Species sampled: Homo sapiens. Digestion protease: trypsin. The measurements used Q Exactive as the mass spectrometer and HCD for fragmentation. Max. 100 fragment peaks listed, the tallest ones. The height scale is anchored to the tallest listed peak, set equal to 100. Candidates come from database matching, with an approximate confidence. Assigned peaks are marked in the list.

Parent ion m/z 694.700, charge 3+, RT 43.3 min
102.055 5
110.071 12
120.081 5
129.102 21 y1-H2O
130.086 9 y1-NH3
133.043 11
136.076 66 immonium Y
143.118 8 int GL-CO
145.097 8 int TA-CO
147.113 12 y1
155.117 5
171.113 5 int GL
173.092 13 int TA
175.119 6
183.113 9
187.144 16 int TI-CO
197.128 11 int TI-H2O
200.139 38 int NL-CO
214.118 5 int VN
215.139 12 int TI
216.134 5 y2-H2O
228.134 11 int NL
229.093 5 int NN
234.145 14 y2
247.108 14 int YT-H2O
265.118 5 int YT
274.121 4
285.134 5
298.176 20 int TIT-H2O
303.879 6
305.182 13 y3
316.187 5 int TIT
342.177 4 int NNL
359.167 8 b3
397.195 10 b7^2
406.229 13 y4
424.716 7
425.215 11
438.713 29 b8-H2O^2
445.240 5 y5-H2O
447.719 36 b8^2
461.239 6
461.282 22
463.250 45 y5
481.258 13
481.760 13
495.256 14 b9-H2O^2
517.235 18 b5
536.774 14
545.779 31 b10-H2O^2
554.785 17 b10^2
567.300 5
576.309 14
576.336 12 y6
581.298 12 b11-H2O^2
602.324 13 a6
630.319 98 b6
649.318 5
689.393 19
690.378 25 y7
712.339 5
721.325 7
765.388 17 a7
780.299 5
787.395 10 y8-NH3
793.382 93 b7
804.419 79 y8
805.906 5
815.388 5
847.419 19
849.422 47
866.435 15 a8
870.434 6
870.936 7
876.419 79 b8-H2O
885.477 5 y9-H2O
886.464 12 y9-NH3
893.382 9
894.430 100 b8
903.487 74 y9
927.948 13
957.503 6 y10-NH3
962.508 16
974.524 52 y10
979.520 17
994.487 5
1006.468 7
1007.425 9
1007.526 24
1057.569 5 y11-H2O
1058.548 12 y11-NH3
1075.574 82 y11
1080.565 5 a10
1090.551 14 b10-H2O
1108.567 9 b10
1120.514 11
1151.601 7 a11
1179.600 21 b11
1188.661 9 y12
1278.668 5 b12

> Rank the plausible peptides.
RSDTGLYTITAVNNLGTASK, 99%

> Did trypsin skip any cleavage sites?
1 missed: after R1.

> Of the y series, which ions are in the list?
y1, y2, y3, y4, y5, y6, y7, y8, y9, y10, y11 and y12.

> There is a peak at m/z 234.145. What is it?
Ion y2 is the peak at m/z 234.145: the last 2 residues (SK), charge 1+.